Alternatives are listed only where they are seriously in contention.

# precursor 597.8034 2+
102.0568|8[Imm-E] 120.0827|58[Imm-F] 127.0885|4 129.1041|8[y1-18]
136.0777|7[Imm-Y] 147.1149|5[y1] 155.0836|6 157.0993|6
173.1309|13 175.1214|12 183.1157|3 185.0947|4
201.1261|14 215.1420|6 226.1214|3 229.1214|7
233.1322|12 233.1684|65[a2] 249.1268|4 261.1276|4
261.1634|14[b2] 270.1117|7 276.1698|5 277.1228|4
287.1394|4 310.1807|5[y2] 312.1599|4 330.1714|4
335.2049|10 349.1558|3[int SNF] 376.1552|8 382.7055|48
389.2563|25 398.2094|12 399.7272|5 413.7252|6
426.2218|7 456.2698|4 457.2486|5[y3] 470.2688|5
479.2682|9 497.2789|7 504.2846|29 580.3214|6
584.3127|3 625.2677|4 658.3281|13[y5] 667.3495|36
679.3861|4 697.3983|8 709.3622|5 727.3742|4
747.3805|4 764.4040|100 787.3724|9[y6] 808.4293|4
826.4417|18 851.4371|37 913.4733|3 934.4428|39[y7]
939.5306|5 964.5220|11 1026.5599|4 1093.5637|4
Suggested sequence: FIFESNFYK (prob. 0.99)
Modified residues: none; Chemical formula: C60H79N11O15; Explained intensity: 30%; Cleavages seen: 6 of 8; Precursor neutral mass: 1193.592 Da

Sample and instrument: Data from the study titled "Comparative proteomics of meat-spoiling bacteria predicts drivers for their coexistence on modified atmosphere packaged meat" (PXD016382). Recorded for this sample: material: bacterial cells; medium: meat simulation medium; time: exponential growth phase. Peptides were generated by digestion with trypsin. The instrument was Q Exactive HF-X, and the fragmentation method was HCD.